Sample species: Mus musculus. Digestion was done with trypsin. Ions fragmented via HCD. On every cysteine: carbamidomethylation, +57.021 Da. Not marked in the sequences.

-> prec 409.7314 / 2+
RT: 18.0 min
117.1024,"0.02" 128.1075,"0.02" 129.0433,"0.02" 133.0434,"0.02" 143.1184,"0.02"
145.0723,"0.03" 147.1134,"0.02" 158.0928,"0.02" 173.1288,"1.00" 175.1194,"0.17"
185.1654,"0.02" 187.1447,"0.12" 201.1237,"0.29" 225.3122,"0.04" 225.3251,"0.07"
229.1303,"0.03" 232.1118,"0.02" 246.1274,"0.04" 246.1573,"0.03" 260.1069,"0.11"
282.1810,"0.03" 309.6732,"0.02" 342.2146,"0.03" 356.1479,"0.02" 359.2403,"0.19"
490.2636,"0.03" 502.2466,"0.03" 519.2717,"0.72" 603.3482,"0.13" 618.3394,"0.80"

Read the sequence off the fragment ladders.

Taking the precursor at m/z 409.7314 with its charge of 2+, we get a neutral mass of 817.448 Da.

From a start of water plus a proton (19.018), the y ions read from the C-terminal end:
y1 175.1194: +156.1016 = R
y2 246.1573: +71.0379 = A
y3 359.2403: +113.0830 = L/I
y4 519.2717: +160.0314 = C(+57.02)
y5 618.3394: +99.0677 = V
Beyond the last y ion, up to the whole peptide (MH+): 200.12 = possibly L/I + S, or T + V (order not shown)

Putting the steps together: <gap 200.12>VCLAR. This is not a full sequence. Leu and Ile weigh the same, so both are written L.

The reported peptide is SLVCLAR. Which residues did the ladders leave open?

SL weighs 200.116, for the gap of 200.12.
Whole peptide: calculated 817.448 Da, measured 817.448.

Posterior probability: 0.99
Ion assignments: 133.0434 imm C(cam), 158.0928 y1-17, 173.1288 a2, 175.1194 y1, 201.1237 b2, 229.1303 y2-17, 232.1118 int VC-28, 246.1573 y2, 260.1069 int VC, 282.1810 b3-18, 309.6732 y5^2, 342.2146 y3-17, 359.2403 y3, 502.2466 y4-17, 519.2717 y4, 618.3394 y5